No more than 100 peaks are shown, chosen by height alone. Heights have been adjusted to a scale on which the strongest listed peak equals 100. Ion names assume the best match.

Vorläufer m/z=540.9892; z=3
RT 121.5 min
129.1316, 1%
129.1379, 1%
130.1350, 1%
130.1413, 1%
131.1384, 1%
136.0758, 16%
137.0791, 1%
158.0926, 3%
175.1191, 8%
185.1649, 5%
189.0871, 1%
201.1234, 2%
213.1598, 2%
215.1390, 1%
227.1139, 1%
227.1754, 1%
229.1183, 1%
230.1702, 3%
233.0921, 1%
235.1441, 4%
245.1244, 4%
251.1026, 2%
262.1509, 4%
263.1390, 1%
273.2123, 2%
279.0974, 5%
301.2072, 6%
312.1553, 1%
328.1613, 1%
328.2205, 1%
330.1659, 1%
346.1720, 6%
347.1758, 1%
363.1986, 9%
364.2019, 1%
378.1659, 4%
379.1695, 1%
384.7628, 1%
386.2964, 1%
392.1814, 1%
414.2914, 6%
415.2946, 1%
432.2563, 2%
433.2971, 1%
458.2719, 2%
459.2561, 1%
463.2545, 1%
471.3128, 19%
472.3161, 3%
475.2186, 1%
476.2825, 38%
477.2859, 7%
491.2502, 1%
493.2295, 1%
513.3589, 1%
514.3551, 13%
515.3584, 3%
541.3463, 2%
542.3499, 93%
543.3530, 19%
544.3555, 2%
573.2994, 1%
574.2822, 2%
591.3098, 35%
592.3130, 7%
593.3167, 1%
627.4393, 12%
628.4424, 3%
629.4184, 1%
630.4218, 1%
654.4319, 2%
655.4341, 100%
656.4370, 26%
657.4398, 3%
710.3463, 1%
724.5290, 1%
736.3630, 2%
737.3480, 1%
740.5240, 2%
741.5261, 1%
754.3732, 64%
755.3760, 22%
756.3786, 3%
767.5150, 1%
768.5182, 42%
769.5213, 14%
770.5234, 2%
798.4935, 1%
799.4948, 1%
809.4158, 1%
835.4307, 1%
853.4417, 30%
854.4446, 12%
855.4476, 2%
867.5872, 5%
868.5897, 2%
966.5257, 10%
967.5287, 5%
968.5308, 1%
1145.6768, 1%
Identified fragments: 655.4341 = b_5 | 754.3732 = y_6 | 768.5182 = b_6 | 476.2825 = y_4 | 591.3098 = y_5 | 853.4417 = y_7 | 656.4370 = b_5 iso1 | 755.3760 = y_6 iso1 | 471.3128 = b_3 | 136.0758 = Y immonium | 769.5213 = b_6 iso1 | 627.4393 = a_5 | 854.4446 = y_7 iso1 | 966.5257 = y_8 | 363.1986 = y_3 | 175.1191 = y_1 | 592.3130 = y_5 iso1 | 477.2859 = y_4 iso1 | 346.1720 = y_3-17 | 414.2914 = b_2 | 301.2072 = b_1 | 867.5872 = b_7 | 185.1649 = internal-LV-28 | 279.0974 = internal-YD | 967.5287 = y_8 iso1 | 245.1244 = y_2-17 | 378.1659 = internal-VYD | 235.1441 = internal-VY-28 | 262.1509 = y_2 | 472.3161 = b_3 iso1 | 628.4424 = a_5 iso1 | 657.4398 = b_5 iso2 | 756.3786 = y_6 iso2 | 230.1702 = intact tag | 158.0926 = y_1-17 | 458.2719 = y_4-18 | 740.5240 = a_6 | 736.3630 = y_6-18 | 868.5897 = b_7 iso1 | 251.1026 = internal-YD-28 | 201.1234 = internal-DI-28 | 213.1598 = internal-LV | 574.2822 = y_5-17 | 273.2123 = a_1 | 855.4476 = y_7 iso2 | 770.5234 = b_6 iso2 | 229.1183 = internal-DI | 459.2561 = y_4-17 | 392.1814 = internal-YDI | 737.3480 = y_6-17 | 189.0871 = internal-TS | 263.1390 = internal-VY | 573.2994 = y_5-18 | 493.2295 = internal-YDIT | 330.1659 = internal-DIT | 215.1390 = internal-IT | 835.4307 = y_7-18 | 491.2502 = internal-LVYD | 386.2964 = a_2 | 364.2019 = y_3 iso1 | 129.1316 = reporter ion | 137.0791 = Y immonium iso1 | 593.3167 = y_5 iso2 | 130.1413 = reporter ion | 741.5261 = a_6 iso1 | 129.1379 = reporter ion | 130.1350 = reporter ion | 312.1553 = internal-DIT-18 | 415.2946 = b_2 iso1 | 968.5308 = y_8 iso2 | 227.1754 = internal-IL | 1145.6768 = b_9 | 131.1384 = reporter ion | 347.1758 = y_3-17 iso1 | 379.1695 = internal-VYD iso1
Call: [TMT6plex]-ALGAILVYDITSR
Posterior probability: 0.99
Modified residues: a TMT 6/10/11-plex tag on the N-terminus; Elemental formula: C71[13C]4H126N17[15N]O21; Calculated monoisotopic mass: 1619.9449 Da; Bond coverage: 11 of 12; Source protein: Rab-related protein 4 (Rab18, O18337); Taxon: Drosophila melanogaster; Precursor neutral mass: 1619.946 Da

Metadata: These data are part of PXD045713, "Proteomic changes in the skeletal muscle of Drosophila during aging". The biological source of the sample is Drosophila melanogaster. Recorded for this sample: run type: fraction series; strain: w1118; material: thorax (skeletal muscle), male; mixed conditions: age 1 week and 8 weeks; fraction: 15. The enzyme used for digestion was trypsin. MS/MS on Orbitrap Fusion, fragmentation by HCD.